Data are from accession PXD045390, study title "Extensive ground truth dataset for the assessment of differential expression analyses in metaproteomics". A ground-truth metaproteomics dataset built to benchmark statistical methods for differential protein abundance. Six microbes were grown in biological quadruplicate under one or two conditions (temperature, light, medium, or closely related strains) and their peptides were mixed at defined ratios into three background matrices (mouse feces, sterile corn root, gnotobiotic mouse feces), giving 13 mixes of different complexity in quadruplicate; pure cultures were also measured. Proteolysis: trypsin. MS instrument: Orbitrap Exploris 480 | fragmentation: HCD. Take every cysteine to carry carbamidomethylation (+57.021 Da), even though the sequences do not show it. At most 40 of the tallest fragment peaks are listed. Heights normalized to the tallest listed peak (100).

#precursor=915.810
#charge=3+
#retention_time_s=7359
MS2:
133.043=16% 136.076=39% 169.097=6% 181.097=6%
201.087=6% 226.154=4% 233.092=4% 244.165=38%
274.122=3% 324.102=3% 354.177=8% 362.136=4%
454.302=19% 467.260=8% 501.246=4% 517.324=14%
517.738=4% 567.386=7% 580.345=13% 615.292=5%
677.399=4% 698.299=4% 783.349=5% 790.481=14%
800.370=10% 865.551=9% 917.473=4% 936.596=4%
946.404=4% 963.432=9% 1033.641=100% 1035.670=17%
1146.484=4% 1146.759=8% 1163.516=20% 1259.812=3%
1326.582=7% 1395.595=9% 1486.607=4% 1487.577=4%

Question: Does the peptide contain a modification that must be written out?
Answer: No, nothing to report.

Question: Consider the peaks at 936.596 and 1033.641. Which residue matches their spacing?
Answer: It works out to 97.045, which fits proline (P) (residue mass 97.053).

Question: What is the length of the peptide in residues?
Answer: Residue count: 26.

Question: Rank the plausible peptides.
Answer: VCGLANGGAYAEYCLLPAGQILPIPK
Estimated probability: 99%
Lower-ranked matches: none close

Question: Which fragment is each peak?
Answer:
244.17: y2
454.30: y4
567.39: y5
865.55: y8
936.60: y9
1033.64: y10
517.32: y10 2+
1259.81: y12
501.25: b5
615.29: b6
800.37: b9
963.43: b10
1163.52: b12
1326.58: b13
1486.61: b14
226.15: y2-H2O
783.35: b9-NH3
946.40: b10-NH3
1146.48: b12-NH3
169.10: int PA
201.09: int AE
274.12: int CL
324.10: int YC
354.18: int PAGQ
467.26: int PAGQI
580.35: int PAGQIL
133.04: imm(C(cam))
136.08: imm(Y)

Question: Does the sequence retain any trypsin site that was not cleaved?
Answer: No missed sites.

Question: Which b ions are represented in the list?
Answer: b5, b6, b9, b10, b12, b13 and b14.

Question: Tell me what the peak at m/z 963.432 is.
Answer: At m/z 963.432: b10, corresponding to the first 10 residues (VCGLANGGAY), charge 1+.

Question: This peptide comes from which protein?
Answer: Quinone oxidoreductase (RL1276, Q1MJT8, Rhizobium johnstonii), residues 91 to 116 (shared; other genes: 1).